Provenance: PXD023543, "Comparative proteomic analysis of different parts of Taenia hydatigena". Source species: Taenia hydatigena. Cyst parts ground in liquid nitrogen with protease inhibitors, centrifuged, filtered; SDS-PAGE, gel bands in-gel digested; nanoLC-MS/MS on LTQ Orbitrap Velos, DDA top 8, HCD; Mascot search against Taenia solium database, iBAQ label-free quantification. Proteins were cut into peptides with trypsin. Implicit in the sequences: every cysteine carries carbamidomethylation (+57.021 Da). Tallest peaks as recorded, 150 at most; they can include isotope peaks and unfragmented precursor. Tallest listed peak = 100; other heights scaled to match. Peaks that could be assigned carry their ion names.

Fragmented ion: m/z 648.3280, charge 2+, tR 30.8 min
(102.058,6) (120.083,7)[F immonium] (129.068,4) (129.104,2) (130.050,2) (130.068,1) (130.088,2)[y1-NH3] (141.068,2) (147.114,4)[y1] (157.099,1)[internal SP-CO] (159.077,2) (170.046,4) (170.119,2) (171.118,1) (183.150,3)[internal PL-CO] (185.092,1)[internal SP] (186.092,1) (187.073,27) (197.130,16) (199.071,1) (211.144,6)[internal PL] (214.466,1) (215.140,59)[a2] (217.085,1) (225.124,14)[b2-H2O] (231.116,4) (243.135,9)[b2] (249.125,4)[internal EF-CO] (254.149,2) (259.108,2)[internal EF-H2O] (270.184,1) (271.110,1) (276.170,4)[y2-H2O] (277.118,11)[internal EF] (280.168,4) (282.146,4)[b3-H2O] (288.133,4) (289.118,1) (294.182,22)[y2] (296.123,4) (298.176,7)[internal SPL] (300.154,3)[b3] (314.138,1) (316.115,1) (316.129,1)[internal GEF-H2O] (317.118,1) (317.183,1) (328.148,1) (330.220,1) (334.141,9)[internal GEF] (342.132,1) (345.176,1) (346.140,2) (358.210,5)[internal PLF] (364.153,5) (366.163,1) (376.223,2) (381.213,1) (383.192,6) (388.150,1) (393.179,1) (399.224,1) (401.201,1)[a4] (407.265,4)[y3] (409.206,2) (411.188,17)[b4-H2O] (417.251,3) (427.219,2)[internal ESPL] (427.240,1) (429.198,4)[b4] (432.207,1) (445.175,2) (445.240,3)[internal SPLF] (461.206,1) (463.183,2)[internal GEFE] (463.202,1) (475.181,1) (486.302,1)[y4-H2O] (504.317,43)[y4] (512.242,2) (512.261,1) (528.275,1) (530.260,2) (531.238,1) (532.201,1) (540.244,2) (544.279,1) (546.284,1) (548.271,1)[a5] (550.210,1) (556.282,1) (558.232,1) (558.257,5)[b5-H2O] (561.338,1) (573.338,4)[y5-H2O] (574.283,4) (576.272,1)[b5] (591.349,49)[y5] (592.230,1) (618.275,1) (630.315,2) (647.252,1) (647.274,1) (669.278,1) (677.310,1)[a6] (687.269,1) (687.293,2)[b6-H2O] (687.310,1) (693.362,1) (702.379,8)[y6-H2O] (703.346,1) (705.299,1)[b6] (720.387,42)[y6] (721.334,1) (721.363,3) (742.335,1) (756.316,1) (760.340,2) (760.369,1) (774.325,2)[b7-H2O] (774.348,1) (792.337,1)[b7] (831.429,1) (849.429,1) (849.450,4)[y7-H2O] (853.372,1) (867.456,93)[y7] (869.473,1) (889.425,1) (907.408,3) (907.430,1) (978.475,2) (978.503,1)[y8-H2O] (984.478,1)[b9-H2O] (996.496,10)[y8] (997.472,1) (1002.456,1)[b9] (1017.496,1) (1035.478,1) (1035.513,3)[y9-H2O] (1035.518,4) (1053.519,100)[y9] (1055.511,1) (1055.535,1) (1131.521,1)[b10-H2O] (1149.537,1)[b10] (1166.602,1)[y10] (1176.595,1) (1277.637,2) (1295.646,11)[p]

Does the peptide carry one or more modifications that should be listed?
None to report.

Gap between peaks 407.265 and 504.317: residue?
The spacing comes out at 97.052. That corresponds to proline (P), residue mass 97.053.

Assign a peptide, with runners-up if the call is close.
EIGEFESPLFK
Confidence in the match: 99%

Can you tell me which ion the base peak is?
m/z 1053.519 is labelled y9, which refers to the last 9 residues (GEFESPLFK), charge 1+.

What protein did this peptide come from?
Severin (TcWFU_006187, A0ABR4QS81, Taenia crassiceps), residues 176 to 186.